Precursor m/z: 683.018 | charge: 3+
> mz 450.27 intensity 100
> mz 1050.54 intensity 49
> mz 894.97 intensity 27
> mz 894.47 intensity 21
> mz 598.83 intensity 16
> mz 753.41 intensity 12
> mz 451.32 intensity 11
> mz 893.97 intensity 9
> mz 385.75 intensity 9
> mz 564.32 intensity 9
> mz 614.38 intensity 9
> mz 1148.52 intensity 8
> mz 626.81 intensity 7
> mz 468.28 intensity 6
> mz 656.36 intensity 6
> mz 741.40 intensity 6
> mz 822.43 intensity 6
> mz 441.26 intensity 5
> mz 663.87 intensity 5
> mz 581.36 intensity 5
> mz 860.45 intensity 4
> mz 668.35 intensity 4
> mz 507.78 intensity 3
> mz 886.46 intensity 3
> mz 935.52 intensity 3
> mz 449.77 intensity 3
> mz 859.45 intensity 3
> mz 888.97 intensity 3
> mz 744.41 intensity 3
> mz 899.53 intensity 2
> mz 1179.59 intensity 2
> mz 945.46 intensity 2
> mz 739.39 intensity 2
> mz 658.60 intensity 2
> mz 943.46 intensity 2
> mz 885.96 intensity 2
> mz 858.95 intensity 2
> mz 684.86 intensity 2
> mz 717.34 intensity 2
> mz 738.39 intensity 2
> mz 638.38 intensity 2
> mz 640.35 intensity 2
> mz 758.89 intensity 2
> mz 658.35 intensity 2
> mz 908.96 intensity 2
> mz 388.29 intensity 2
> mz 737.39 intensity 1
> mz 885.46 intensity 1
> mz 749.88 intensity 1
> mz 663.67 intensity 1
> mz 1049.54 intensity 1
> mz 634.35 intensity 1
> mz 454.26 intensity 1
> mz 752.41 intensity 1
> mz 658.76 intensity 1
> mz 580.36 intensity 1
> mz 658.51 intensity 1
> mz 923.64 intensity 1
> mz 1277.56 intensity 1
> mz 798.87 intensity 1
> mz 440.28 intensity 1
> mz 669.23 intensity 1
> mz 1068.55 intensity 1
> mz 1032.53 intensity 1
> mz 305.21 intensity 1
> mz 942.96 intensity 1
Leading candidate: (tmtpro)-YLGDS(ph)LDERYK(tmtpro)
Probability: 0.99
Modified residues: a TMTpro tag on the N-terminus, phosphorylation on S5 and a TMTpro tag on K11
Calculated mass: 2046.0320 Da
Bonds covered: 10 of 10
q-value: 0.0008
Taxon: Plasmodium falciparum
Marked peaks: {"305.21": "intact tag", "385.75": "y3²⁺", "440.28": "a1", "441.26": "y4-H2O²⁺", "450.27": "y4²⁺", "451.32": "y1", "468.28": "b1", "507.78": "y5²⁺", "564.32": "y6²⁺", "581.36": "b2", "598.83": "y7-H3PO4²⁺", "614.38": "y2", "638.38": "b3", "668.35": "b9-H3PO4²⁺", "684.86": "y9-H3PO4²⁺", "717.34": "b9²⁺", "741.40": "y10-H3PO4²⁺", "749.88": "b10-H3PO4²⁺", "753.41": "b4", "798.87": "b10²⁺", "822.43": "b5-H3PO4", "899.53": "y4", "935.52": "b6-H3PO4", "1050.54": "b7-H3PO4", "1148.52": "b7", "1179.59": "b8-H3PO4", "1277.56": "b8"}

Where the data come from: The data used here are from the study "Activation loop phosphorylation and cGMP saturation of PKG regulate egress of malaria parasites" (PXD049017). The sample derives from Plasmodium falciparum 3D7. Recorded for this sample: strain: 3D7; material: schizonts; treatment: compound 2 for 2 h then washout for 15 min; extract: phosphopeptides (SMOAC TiO2 and Fe-NTA), high pH reversed-phase fraction; tmt mix: PKG-GFP control, pkg T695A and pkg T695E lines (rapamycin treated), 3 biological x 2 technical replicates; fraction: 4. The proteins underwent trypsin digestion. Fragmentation was carried out by CID, with Orbitrap Eclipse as the instrument.